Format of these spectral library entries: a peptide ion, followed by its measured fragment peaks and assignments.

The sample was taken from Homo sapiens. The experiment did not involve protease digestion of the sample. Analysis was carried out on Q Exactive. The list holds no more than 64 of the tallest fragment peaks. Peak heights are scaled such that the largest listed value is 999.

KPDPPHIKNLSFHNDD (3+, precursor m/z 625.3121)
129.102	102	?
203.139	24	?
213.087	24	internal PD
226.155	32	b2
230.077	33	internal ND
254.161	32	?
323.171	46	b3-H2O
324.151	22	b3-NH3
341.182	147	b3
363.115	30	y3
466.739	108	?
475.742	94	?
500.174	88	y4
516.272	71	?
525.278	27	?
560.797	34	?
573.353	35	internal PPHIK
598.310	30	?
619.304	20	parent-H2O³⁺
619.635	34	parent-NH3³⁺
647.237	24	y5
662.379	21	?
672.346	178	b6
718.853	22	y12²⁺
734.271	59	y6
758.371	36	y13-H2O²⁺
785.431	80	b7
847.352	37	y7
875.420	29	?
932.469	63	?
944.369	32	y8-NH3
950.479	57	?
961.400	115	y8
1021.555	25	?
1034.568	40	?
1049.548	54	?
1072.468	20	y9-NH3
1089.501	98	y9
1135.543	28	?
1143.607	50	?
1171.624	154	?
1202.558	55	y10
1285.683	91	?
1339.631	72	y11
1374.742	25	b12
1383.701	28	?
1400.708	137	?
1418.704	36	y12-H2O
1437.683	38	?
1465.793	20	?
1483.805	30	?
1511.790	81	b13
1516.725	273	y13-NH3
1533.744	999	y13
1612.773	49	?
1625.854	80	b14
1648.757	30	y14
1723.843	65	b15-NH3
1727.790	24	y15-H2O
1728.793	34	y15-NH3
1740.889	108	b15
1745.826	202	y15
1839.873	70	?
1856.890	236	?
How sure: high

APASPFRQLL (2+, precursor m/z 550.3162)
120.077	76	?
129.102	31	?
132.102	80	y1
136.075	20	?
141.102	207	a2
166.053	21	?
169.097	295	b2
222.123	29	b3-H2O
233.148	43	?
238.118	28	internal PAS-H2O
239.095	20	?
240.134	75	b3
245.185	18	y2
256.129	90	internal PAS
279.170	39	?
282.146	33	?
299.138	24	?
299.172	38	a4
309.156	59	b4-H2O
327.166	72	b4
384.201	18	?
421.746	23	y7-H2O²⁺
429.771	18	?
456.317	19	?
476.693	20	?
486.310	188	?
521.305	21	?
528.231	22	?
529.801	21	?
568.309	24	?
614.384	19	?
620.388	30	?
642.375	19	internal PFRQL
654.421	19	?
674.276	23	?
676.407	65	y5
729.413	18	?
734.429	27	?
767.403	60	?
773.466	999	y6
784.409	20	?
793.465	41	?
800.439	23	?
803.451	89	?
821.461	153	?
827.448	18	?
842.474	21	?
854.412	28	?
855.457	108	?
860.498	679	y7
869.427	32	?
869.503	63	?
872.379	21	?
897.490	50	?
913.527	28	y8-H2O
914.514	20	y8-NH3
931.537	776	y8
940.533	171	a9
967.526	25	?
968.529	162	b9
986.551	88	?
1010.576	77	y9-H2O
1028.597	395	y9
1082.643	95	?
How sure: high

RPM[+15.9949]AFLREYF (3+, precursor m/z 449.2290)
120.074	506	?
121.084	84	?
130.106	70	?
132.102	241	?
135.739	57	?
136.076	651	imm(Y)
147.044	92	?
149.023	65	?
150.015	55	?
155.081	74	?
166.086	696	y1
171.099	310	?
178.832	66	?
195.113	78	?
201.102	188	b3²⁺
217.134	104	?
219.134	97	?
223.064	117	?
229.156	73	?
242.187	61	?
254.162	179	b2
255.403	67	?
257.197	180	?
262.126	66	?
301.057	180	?
316.167	66	?
319.067	147	?
320.159	77	?
329.211	66	?
361.027	606	?
401.197	179	b3
413.246	165	?
431.088	217	?
433.091	126	?
438.702	92	?
440.266	49	?
444.247	174	?
444.748	190	b7²⁺
472.233	457	b4
475.777	93	?
477.771	46	?
489.926	92	?
495.270	244	?
509.770	56	?
516.812	136	?
558.804	141	?
573.827	15	?
614.296	181	y4
615.287	106	?
619.300	178	b5
659.396	121	?
704.114	104	?
725.042	597	?
727.377	822	y5
874.451	171	y6
875.440	107	?
878.527	342	?
953.535	276	b8-CH4SO
1017.538	999	b8
1145.639	360	?
1152.594	811	a9
1180.602	532	b9
How sure: high

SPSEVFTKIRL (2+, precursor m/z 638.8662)
120.080	25	imm(F)
129.102	17	?
132.102	32	y1
136.076	31	?
157.097	79	a2
166.053	20	?
166.086	14	?
169.097	16	?
171.113	21	?
173.092	19	?
185.092	88	b2
189.087	14	internal SE-CO
201.123	13	?
217.082	20	internal SE
249.123	21	internal FT
253.688	10	?
254.113	24	b3-H2O
286.176	16	?
288.202	23	y2
296.124	12	internal PSE-H2O
304.079	21	?
312.192	30	?
314.135	12	internal PSE
318.144	215	?
322.089	18	?
365.148	12	?
369.184	11	?
373.214	11	?
383.156	31	b4-H2O
391.111	23	?
401.168	89	b4
401.286	19	y3
438.788	17	y7²⁺
456.138	13	?
472.242	27	a5
474.147	27	?
489.498	16	?
500.236	53	b5
506.192	28	?
529.381	35	y4
538.809	12	?
588.460	11	?
621.768	13	?
629.864	45	parent-H2O²⁺
630.440	102	y5
664.419	16	?
777.497	317	y6
793.853	14	?
820.911	17	?
828.372	13	?
835.928	14	?
836.420	20	?
876.568	186	y7
1005.612	105	y8
1074.630	57	y9-H2O
1092.635	281	y9
1145.637	34	b10
1163.640	107	?
1189.692	219	y10
1276.726	999	parent
1531.773	52	?
1569.774	44	?
1716.889	37	?
How sure: high